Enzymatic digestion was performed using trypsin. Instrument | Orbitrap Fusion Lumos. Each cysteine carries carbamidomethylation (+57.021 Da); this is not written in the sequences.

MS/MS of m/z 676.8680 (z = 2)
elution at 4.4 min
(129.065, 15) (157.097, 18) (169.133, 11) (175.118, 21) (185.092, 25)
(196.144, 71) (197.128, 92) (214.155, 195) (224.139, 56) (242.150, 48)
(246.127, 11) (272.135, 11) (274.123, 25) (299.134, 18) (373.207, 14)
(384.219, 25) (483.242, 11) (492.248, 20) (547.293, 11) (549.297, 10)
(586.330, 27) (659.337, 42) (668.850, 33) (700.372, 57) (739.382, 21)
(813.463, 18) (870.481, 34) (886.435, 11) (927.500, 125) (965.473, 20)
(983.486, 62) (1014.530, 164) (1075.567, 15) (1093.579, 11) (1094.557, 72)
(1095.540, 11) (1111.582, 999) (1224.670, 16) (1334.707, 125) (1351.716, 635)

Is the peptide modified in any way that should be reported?
The answer is no.

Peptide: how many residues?
The peptide is 13 residues long.

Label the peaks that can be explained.
157.097 int PS-CO; 185.092 int PS; 214.155 a2; 224.139 b2-H2O; 242.150 b2; 299.134 int PSGG; 373.207 y3; 547.293 y11-H2O^2; 586.330 y5; 700.372 y6; 813.463 y7; 870.481 y8; 927.500 y9; 1014.530 y10; 1093.579 y11-H2O; 1094.557 y11-NH3; 1111.582 y11; 1224.670 y12

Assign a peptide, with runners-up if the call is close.
QLPSGGLNGRPEK (prob. 0.99)

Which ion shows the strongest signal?
The ion y11 accounts for m/z 1111.582: the last 11 residues (PSGGLNGRPEK), charge 1+.

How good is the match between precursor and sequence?
The mass error is +0.5 ppm, as the calculated m/z is 676.8677.

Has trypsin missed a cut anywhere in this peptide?
Zero.

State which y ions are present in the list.
y3, y5, y6, y7, y8, y9, y10, y11 and y12.